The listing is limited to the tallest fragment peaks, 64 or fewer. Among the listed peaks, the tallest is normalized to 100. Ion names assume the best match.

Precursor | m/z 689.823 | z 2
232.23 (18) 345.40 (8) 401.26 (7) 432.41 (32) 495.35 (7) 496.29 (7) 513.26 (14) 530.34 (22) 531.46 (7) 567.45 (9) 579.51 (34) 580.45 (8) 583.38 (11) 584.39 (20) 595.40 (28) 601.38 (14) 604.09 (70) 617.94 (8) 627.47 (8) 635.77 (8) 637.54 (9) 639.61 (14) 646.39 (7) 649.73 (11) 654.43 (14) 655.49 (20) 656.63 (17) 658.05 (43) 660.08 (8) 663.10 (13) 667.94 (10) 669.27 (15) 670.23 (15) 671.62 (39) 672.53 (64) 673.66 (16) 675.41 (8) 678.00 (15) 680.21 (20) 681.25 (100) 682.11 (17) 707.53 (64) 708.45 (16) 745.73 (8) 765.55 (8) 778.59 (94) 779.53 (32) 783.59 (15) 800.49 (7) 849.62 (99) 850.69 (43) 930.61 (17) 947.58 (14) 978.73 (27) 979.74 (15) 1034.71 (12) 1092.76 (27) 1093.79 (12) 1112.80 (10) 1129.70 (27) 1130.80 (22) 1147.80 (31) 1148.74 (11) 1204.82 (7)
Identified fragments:
232.23	y2
345.40	y3
401.26	b4
432.41	y4
513.26	b5-17
530.34	b5
531.46	b5+i
579.51	y5
580.45	y5+i
583.38	b6-18
584.39	b6-17
601.38	b6
604.09	y11^2
639.61	y12^2
654.43	b7-18
655.49	b7-17
672.53	b7
673.66	b7+i
681.25	precursor-18^2
707.53	y6
708.45	y6+i
778.59	y7
779.53	y7+i
783.59	b8-17
800.49	b8
849.62	y8
850.69	y8+i
930.61	b9-17
947.58	b9
978.73	y9
979.74	y9+i
1034.71	b10
1092.76	y10
1093.79	y10+i
1129.70	b11-18
1130.80	b11-18+i
1147.80	b11
1148.74	b11+i
1204.82	b12
Peptide call: TANNEAAQM[Oxidation]SIGR [99%]
Mods: oxidation on M9 | Molecular formula: C53H91N19O22S | Theoretical neutral mass: 1377.6307 Da | Share of listed intensity explained: 76% | Bond coverage: 12 of 12 | Neutral mass: 1377.631 Da

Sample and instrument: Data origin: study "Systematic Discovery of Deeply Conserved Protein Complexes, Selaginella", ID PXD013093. Sampled organism(s): Selaginella moellendorffii. Conditions of this sample: run type: fraction series; material: green tissue; extract: native protein extract, size exclusion chromatography; fraction: SEC fraction 05. Digestion protease: trypsin. Tandem mass spectra were obtained on Orbitrap Fusion Lumos. Fragment m/z values are accurate only to about 0.5.